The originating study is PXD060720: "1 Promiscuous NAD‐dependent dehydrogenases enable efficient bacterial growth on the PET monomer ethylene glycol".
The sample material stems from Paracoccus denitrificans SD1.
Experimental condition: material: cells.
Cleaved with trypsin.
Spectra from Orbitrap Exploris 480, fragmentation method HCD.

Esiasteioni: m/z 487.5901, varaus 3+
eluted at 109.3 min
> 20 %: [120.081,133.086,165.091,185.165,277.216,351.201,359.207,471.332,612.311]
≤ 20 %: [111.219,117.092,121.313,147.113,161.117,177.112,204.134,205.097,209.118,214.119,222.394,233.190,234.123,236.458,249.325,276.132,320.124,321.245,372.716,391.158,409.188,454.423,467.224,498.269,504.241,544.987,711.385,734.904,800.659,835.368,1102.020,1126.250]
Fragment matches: immonium F = 120.081; y(1) = 147.113; a(2) = 185.165; y(2) = 204.134; int FGA = 276.132; int DFG = 320.124; y(3) = 351.201; int DFGA = 391.158; int NFF = 409.188; y(4) = 498.269; y(5) = 612.311; y(6) = 711.385
Potential peptides:
* LVDFGAFVNFFGK (very high, 99%)
Molecular formula: C73H101N15O17
Monoisotopic mass: 1459.7500 Da
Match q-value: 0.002
From protein: Polyribonucleotide nucleotidyltransferase (pnp, A1B5P9)
Protein positions: 636-648
Observed mass: 1459.748 Da
Order not shown by the fragments: L1-F7